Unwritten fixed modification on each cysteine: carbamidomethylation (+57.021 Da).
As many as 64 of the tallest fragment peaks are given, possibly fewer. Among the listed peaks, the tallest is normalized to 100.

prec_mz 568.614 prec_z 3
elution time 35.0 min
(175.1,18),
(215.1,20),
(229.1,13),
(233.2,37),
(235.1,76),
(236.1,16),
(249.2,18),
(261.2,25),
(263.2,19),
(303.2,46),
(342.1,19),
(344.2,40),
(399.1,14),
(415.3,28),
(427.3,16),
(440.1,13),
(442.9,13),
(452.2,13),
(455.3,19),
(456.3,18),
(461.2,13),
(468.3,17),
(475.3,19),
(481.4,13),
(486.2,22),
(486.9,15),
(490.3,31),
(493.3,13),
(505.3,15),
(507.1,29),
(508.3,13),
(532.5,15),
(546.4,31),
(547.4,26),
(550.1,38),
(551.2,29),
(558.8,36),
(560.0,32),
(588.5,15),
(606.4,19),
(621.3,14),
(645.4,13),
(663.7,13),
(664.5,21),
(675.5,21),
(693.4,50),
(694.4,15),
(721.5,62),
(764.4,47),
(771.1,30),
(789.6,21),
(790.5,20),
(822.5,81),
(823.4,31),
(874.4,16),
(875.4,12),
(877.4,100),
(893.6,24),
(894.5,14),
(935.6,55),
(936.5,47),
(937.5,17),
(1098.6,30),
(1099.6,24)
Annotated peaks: {"175.1": "y1+ +R", "303.2": "y2+ +K", "546.4": "y5+ +GAD", "693.4": "y6+ +F", "822.5": "y7+ +E", "935.6": "y8+ +I", "468.3": "y8++", "1098.6": "y9+ +Y", "550.1": "y9++", "721.5": "y12++ +DDL", "771.1": "y13++ +V", "263.2": "b2+ +YV", "493.3": "b4+ +DD", "235.1": "a2+", "606.4": "y10++ or b5+", "694.4": "y6+ iso1", "823.4": "y7+ iso1", "1099.6": "y9+ iso1"}
Top hit: YVDDLYIEFGADKR [0.99]
Modified residues: none
Formula: C78H114N18O25
Monoisotopic mass: 1702.8203 Da
Bonds covered: 10 of 13
Measured neutral mass: 1702.820 Da

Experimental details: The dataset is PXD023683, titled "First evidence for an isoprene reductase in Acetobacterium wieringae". Pooled cell aggregates bead-beaten, 30 kDa filter washed, FASP with DTT/iodoacetamide and trypsin; nanoLC C18 30 min gradient, Orbitrap Fusion Lumos positive ESI data-dependent acquisition, label-free. The peptides come from proteins digested with trypsin. Instrument: Orbitrap Fusion Lumos (fragmentation by HCD). Fragments were measured at unit resolution, so match them within 0.5 m/z.